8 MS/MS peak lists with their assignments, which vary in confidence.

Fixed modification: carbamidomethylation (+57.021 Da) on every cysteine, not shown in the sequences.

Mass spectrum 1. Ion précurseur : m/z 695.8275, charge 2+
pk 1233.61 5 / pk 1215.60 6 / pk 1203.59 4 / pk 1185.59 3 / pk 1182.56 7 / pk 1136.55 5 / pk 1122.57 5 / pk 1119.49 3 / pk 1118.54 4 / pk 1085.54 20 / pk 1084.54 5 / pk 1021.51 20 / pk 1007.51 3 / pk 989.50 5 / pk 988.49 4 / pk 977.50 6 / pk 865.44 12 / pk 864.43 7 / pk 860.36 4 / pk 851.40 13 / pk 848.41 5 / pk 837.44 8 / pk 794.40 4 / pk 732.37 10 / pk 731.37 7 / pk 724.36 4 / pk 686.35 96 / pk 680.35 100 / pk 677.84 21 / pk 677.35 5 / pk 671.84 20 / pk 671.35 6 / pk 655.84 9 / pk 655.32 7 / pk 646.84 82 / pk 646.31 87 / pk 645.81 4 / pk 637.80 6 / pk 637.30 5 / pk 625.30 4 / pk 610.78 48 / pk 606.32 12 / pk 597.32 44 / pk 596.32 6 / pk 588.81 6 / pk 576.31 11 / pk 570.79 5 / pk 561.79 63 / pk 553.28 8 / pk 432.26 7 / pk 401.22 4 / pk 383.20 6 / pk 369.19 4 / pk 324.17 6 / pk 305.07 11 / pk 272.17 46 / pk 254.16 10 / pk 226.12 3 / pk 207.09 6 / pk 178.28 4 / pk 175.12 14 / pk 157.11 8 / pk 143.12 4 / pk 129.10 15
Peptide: unassigned

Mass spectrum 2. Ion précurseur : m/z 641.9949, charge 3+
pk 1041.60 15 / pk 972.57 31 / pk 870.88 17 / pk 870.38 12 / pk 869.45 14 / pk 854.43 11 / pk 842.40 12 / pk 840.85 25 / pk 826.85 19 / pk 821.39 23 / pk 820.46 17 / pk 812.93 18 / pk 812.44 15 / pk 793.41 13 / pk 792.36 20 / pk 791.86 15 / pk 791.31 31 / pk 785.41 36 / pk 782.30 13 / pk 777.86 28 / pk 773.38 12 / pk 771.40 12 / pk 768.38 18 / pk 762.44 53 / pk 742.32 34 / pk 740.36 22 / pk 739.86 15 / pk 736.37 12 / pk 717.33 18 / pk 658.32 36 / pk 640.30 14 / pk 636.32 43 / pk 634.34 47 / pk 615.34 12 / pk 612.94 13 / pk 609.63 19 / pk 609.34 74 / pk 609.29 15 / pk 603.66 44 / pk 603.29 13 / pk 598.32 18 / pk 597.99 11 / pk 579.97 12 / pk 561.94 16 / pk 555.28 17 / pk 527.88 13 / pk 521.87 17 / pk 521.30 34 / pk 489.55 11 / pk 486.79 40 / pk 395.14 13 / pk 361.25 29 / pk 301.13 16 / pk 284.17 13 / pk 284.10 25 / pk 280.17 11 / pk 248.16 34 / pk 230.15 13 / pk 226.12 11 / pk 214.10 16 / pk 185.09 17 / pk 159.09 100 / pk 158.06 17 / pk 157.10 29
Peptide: WNNNKKS(+79.97)PIKASDLTK
Assignment confidence: confident, 99%
Matched peaks:
pk 1041.60 15 "y10-H3PO4" / pk 972.57 31 "y9" / pk 870.88 17 "unassigned" / pk 870.38 12 "unassigned" / pk 869.45 14 "y15^2" / pk 854.43 11 "b7-H3PO4" / pk 842.40 12 "unassigned" / pk 840.85 25 "unassigned" / pk 826.85 19 "unassigned" / pk 821.39 23 "unassigned" / pk 820.46 17 "y15-H3PO4^2" / pk 812.93 18 "unassigned" / pk 812.44 15 "unassigned" / pk 793.41 13 "unassigned" / pk 792.36 20 "unassigned" / pk 791.86 15 "unassigned" / pk 791.31 31 "unassigned" / pk 785.41 36 "b6" / pk 782.30 13 "unassigned" / pk 777.86 28 "unassigned" / pk 773.38 12 "unassigned" / pk 771.40 12 "unassigned" / pk 768.38 18 "b6-NH3" / pk 762.44 53 "y7" / pk 742.32 34 "unassigned" / pk 740.36 22 "unassigned" / pk 739.86 15 "unassigned" / pk 736.37 12 "unassigned" / pk 717.33 18 "unassigned" / pk 658.32 36 "unassigned" / pk 640.30 14 "unassigned" / pk 636.32 43 "prec-NH3^3" / pk 634.34 47 "y6" / pk 615.34 12 "unassigned" / pk 612.94 13 "unassigned" / pk 609.63 19 "unassigned" / pk 609.34 74 "prec-H3PO4^3" / pk 609.29 15 "unassigned" / pk 603.66 44 "unassigned" / pk 603.29 13 "unassigned" / pk 598.32 18 "unassigned" / pk 597.99 11 "unassigned" / pk 579.97 12 "y15^3" / pk 561.94 16 "unassigned" / pk 555.28 17 "unassigned" / pk 527.88 13 "unassigned" / pk 521.87 17 "unassigned" / pk 521.30 34 "y10-H3PO4^2" / pk 489.55 11 "unassigned" / pk 486.79 40 "y9^2" / pk 395.14 13 "unassigned" / pk 361.25 29 "y3" / pk 301.13 16 "b2" / pk 284.17 13 "unassigned" / pk 284.10 25 "b2-NH3" / pk 280.17 11 "unassigned" / pk 248.16 34 "y2" / pk 230.15 13 "y2-H2O" / pk 226.12 11 "unassigned" / pk 214.10 16 "unassigned" / pk 185.09 17 "unassigned" / pk 159.09 100 "imm. W" / pk 158.06 17 "unassigned" / pk 157.10 29 "unassigned"

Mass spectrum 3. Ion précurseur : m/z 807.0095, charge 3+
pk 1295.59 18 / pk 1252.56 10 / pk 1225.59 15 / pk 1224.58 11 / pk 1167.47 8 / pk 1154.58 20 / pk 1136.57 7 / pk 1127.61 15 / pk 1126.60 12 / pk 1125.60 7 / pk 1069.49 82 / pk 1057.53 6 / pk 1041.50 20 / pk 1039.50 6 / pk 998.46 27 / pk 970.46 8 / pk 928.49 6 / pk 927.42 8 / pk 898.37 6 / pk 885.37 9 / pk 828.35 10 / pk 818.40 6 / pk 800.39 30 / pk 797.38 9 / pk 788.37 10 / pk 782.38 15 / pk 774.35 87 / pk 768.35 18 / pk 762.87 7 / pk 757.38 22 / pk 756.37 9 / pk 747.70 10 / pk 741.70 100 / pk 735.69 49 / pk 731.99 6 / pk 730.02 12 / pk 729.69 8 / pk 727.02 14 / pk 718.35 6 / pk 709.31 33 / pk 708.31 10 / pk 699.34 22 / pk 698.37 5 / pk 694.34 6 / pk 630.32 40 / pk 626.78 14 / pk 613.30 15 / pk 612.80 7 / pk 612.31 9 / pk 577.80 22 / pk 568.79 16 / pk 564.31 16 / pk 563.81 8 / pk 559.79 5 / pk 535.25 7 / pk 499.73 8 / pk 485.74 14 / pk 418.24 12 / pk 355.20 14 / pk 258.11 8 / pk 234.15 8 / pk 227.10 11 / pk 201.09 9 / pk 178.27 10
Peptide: AAS(+79.97)DTERDGLAPEKTS(+79.97)PDRDK
Assignment confidence: likely, 65%
Alternatives: AASDT(+79.97)ERDGLAPEKTS(+79.97)PDRDK [unlikely, 35%]
Matched peaks for the leading candidate:
pk 1295.59 18 "b13-H3PO4" / pk 1252.56 10 "y10" / pk 1225.59 15 "unassigned" / pk 1224.58 11 "unassigned" / pk 1167.47 8 "b11" / pk 1154.58 20 "y10-H3PO4" / pk 1136.57 7 "unassigned" / pk 1127.61 15 "unassigned" / pk 1126.60 12 "unassigned" / pk 1125.60 7 "unassigned" / pk 1069.49 82 "b11-H3PO4" / pk 1057.53 6 "y9-H3PO4" / pk 1041.50 20 "unassigned" / pk 1039.50 6 "unassigned" / pk 998.46 27 "b10-H3PO4" / pk 970.46 8 "unassigned" / pk 928.49 6 "y8-H3PO4" / pk 927.42 8 "unassigned" / pk 898.37 6 "y7" / pk 885.37 9 "b9-H3PO4" / pk 828.35 10 "b8-H3PO4" / pk 818.40 6 "unassigned" / pk 800.39 30 "y7-H3PO4" / pk 797.38 9 "unassigned" / pk 788.37 10 "unassigned" / pk 782.38 15 "unassigned" / pk 774.35 87 "prec-H3PO4^3" / pk 768.35 18 "unassigned" / pk 762.87 7 "b15-H3PO4^2" / pk 757.38 22 "unassigned" / pk 756.37 9 "unassigned" / pk 747.70 10 "unassigned" / pk 741.70 100 "unassigned" / pk 735.69 49 "unassigned" / pk 731.99 6 "unassigned" / pk 730.02 12 "unassigned" / pk 729.69 8 "unassigned" / pk 727.02 14 "unassigned" / pk 718.35 6 "unassigned" / pk 709.31 33 "unassigned" / pk 708.31 10 "unassigned" / pk 699.34 22 "y6-H3PO4" / pk 698.37 5 "y13-H3PO4^2" / pk 694.34 6 "unassigned" / pk 630.32 40 "y5" / pk 626.78 14 "y10^2" / pk 613.30 15 "y5-NH3" / pk 612.80 7 "unassigned" / pk 612.31 9 "y5-H2O" / pk 577.80 22 "y10-H3PO4^2" / pk 568.79 16 "unassigned" / pk 564.31 16 "unassigned" / pk 563.81 8 "unassigned" / pk 559.79 5 "unassigned" / pk 535.25 7 "b11-H3PO4^2" / pk 499.73 8 "b10-H3PO4^2" / pk 485.74 14 "unassigned" / pk 418.24 12 "y3" / pk 355.20 14 "int PEK" / pk 258.11 8 "unassigned" / pk 234.15 8 "unassigned" / pk 227.10 11 "int PE" / pk 201.09 9 "unassigned" / pk 178.27 10 "unassigned"

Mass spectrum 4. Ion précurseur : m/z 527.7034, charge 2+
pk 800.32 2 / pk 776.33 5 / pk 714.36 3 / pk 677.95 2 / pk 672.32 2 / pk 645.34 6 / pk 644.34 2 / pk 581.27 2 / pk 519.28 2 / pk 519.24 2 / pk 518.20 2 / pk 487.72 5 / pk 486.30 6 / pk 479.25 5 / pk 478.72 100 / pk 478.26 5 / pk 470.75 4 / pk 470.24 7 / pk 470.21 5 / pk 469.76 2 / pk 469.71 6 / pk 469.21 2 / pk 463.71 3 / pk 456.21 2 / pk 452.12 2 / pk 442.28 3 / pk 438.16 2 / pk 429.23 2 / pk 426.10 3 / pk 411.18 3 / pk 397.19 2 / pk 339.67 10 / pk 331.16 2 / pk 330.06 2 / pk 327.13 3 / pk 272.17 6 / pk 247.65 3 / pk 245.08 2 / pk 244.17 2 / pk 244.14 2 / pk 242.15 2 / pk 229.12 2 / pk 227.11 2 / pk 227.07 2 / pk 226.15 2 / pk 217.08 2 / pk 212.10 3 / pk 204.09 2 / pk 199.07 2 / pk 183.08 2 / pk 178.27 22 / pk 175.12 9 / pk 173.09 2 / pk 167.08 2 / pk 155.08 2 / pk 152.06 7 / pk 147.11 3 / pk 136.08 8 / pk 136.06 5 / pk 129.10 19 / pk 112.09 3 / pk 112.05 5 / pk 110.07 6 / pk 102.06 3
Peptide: unknown

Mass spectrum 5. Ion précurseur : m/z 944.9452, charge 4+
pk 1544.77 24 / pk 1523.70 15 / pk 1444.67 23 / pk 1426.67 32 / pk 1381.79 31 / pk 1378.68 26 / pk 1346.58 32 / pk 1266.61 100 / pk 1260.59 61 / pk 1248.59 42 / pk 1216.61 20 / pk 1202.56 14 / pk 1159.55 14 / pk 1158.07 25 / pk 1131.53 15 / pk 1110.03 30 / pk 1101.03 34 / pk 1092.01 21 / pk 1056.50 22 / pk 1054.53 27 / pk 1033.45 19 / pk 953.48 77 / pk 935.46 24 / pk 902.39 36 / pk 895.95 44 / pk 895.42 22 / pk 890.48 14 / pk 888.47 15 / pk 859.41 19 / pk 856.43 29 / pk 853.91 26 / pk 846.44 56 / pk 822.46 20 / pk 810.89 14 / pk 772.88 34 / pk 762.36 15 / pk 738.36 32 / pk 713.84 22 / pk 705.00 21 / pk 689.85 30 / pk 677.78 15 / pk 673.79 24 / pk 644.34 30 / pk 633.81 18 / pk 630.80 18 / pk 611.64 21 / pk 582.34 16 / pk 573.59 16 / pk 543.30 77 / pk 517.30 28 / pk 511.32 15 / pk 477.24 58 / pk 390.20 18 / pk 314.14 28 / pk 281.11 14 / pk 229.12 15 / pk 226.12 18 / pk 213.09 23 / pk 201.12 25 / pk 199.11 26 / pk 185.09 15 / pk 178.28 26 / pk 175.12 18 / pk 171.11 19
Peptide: unassigned

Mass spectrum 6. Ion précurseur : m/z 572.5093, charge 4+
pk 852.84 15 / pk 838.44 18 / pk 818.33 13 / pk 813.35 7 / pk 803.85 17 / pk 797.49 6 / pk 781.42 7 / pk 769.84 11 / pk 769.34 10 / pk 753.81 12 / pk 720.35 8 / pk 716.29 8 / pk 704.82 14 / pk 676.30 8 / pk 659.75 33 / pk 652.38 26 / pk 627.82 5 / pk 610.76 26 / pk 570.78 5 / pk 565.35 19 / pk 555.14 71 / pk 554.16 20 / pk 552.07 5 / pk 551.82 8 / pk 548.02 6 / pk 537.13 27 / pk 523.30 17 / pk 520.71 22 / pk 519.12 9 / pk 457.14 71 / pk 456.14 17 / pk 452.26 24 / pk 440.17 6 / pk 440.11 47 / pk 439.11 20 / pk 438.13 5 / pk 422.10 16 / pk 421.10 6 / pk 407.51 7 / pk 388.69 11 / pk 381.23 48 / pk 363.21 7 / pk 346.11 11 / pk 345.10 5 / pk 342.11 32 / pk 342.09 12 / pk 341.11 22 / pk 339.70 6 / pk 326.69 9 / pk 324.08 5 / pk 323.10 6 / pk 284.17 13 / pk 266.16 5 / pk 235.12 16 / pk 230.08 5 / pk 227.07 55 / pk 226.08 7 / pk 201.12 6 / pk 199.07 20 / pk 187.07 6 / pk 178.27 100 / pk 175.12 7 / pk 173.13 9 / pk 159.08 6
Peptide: GRRT(+79.97)RS(+79.97)PS(+79.97)PTLGESLAPHK
Assignment confidence: probable, 90%
Matched peaks:
pk 852.84 15 "b14-H2O^2" / pk 838.44 18 "y8" / pk 818.33 13 "b13^2" / pk 813.35 7 "unassigned" / pk 803.85 17 "unassigned" / pk 797.49 6 "unassigned" / pk 781.42 7 "y7" / pk 769.84 11 "b13-H3PO4^2 13C" / pk 769.34 10 "b13-H3PO4^2" / pk 753.81 12 "b12^2" / pk 720.35 8 "unassigned" / pk 716.29 8 "b11-H2O^2" / pk 704.82 14 "b12-H3PO4^2" / pk 676.30 8 "b11-H3PO4^2" / pk 659.75 33 "b10-H2O^2" / pk 652.38 26 "y6" / pk 627.82 5 "unassigned" / pk 610.76 26 "unassigned" / pk 570.78 5 "unassigned" / pk 565.35 19 "y5" / pk 555.14 71 "unassigned" / pk 554.16 20 "unassigned" / pk 552.07 5 "unassigned" / pk 551.82 8 "unassigned" / pk 548.02 6 "prec-H3PO4^4" / pk 537.13 27 "unassigned" / pk 523.30 17 "unassigned" / pk 520.71 22 "b8-H3PO4^2" / pk 519.12 9 "unassigned" / pk 457.14 71 "unassigned" / pk 456.14 17 "unassigned" / pk 452.26 24 "y4" / pk 440.17 6 "unassigned" / pk 440.11 47 "unassigned" / pk 439.11 20 "unassigned" / pk 438.13 5 "unassigned" / pk 422.10 16 "unassigned" / pk 421.10 6 "unassigned" / pk 407.51 7 "unassigned" / pk 388.69 11 "b6-H3PO4^2" / pk 381.23 48 "y3" / pk 363.21 7 "y3-H2O" / pk 346.11 11 "unassigned" / pk 345.10 5 "unassigned" / pk 342.11 32 "unassigned" / pk 342.09 12 "unassigned" / pk 341.11 22 "unassigned" / pk 339.70 6 "unassigned" / pk 326.69 9 "y6^2" / pk 324.08 5 "unassigned" / pk 323.10 6 "unassigned" / pk 284.17 13 "y2" / pk 266.16 5 "y2-H2O" / pk 235.12 16 "unassigned" / pk 230.08 5 "unassigned" / pk 227.07 55 "unassigned" / pk 226.08 7 "unassigned" / pk 201.12 6 "unassigned" / pk 199.07 20 "unassigned" / pk 187.07 6 "unassigned" / pk 178.27 100 "unassigned" / pk 175.12 7 "unassigned" / pk 173.13 9 "unassigned" / pk 159.08 6 "unassigned"

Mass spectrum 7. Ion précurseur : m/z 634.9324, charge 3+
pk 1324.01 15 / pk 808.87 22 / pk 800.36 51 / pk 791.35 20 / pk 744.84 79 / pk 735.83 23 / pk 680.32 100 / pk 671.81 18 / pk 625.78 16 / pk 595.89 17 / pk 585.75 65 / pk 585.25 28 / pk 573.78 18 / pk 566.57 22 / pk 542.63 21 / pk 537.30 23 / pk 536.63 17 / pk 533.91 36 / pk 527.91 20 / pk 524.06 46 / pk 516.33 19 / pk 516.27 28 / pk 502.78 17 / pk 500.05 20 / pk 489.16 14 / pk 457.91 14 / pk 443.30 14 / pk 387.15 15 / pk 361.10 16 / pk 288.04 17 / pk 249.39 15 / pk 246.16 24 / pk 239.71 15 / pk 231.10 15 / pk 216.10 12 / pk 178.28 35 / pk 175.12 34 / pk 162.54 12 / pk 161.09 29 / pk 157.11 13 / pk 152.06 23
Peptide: no peptide assigned

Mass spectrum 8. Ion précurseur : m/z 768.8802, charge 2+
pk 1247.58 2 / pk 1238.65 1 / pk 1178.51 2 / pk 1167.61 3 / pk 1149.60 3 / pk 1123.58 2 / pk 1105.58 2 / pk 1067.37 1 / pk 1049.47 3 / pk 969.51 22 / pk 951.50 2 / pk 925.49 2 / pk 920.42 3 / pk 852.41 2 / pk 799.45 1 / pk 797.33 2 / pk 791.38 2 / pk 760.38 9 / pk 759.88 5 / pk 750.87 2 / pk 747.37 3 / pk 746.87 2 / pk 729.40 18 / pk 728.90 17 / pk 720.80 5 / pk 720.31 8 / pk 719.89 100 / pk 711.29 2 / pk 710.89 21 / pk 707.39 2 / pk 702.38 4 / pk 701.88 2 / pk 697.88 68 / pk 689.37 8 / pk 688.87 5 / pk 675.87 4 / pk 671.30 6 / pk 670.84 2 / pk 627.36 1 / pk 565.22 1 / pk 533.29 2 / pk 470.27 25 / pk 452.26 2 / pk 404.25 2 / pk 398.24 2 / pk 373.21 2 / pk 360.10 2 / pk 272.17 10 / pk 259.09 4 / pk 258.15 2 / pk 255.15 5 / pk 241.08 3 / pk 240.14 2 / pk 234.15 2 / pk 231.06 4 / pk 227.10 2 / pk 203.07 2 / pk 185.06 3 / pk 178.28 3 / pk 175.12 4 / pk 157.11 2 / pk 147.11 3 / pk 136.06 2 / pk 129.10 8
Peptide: no peptide assigned

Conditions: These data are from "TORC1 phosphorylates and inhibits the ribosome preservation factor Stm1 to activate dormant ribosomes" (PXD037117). Species in the dataset: Saccharomyces cerevisiae and Homo sapiens. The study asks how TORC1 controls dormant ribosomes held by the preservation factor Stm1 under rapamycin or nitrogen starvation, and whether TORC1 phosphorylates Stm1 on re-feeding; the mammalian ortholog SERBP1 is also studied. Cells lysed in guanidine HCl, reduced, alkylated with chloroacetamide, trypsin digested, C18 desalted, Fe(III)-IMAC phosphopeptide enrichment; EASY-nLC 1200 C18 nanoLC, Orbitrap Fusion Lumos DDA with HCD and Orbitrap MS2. MS used: Orbitrap Fusion Lumos.